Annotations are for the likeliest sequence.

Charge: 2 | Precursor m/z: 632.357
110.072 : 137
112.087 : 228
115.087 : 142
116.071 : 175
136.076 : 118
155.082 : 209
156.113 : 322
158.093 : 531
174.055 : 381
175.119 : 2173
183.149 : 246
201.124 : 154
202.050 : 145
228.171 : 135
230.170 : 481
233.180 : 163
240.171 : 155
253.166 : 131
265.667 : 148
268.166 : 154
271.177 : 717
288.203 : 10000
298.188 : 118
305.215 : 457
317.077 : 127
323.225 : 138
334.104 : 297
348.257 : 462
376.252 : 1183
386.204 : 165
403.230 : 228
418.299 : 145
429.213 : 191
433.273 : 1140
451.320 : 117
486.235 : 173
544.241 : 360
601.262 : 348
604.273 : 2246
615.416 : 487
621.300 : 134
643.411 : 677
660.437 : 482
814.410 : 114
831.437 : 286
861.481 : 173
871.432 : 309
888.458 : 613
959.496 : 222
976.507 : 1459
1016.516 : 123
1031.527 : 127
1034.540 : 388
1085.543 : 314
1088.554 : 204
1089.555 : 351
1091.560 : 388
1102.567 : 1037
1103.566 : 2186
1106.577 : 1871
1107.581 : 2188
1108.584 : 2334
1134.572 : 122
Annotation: 175.119 [y1]; 288.203 [y2]; 403.230 [y3]; 621.300 [y4]; 831.437 [y6]; 888.458 [y7]; 376.252 [b1]; 433.273 [b2]; 643.411 [b4]; 861.481 [b5]; 976.507 [b6]; 158.093 [y1-NH3]; 271.177 [y2-NH3]; 386.204 [y3-NH3]; 604.273 [y4-NH3]; 814.410 [y6-NH3]; 871.432 [y7-NH3]; 348.257 [a1]; 615.416 [a4]; 155.082 [GP internal]; 268.166 [GPI internal]; 334.104 [W[+31.9898]D internal]; 429.213 [PIW[+31.9898] internal]; 486.235 [GPIW[+31.9898] internal]; 544.241 [PIW[+31.9898]D internal]; 112.087 [Imm-R-NH3]; 305.215 [whole tag]
Best hit: [+304.2071]-AGPIW[+31.9898]DLR
Confidence: 90%
Runners-up: n/a
Modified residues: a TMTpro tag on the N-terminus and dioxidation on W5 | Bond coverage: 6 of 7 | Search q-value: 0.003

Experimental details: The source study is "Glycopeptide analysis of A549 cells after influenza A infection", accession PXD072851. Digestion of the proteins employed trypsin. Spectra were acquired by HCD fragmentation.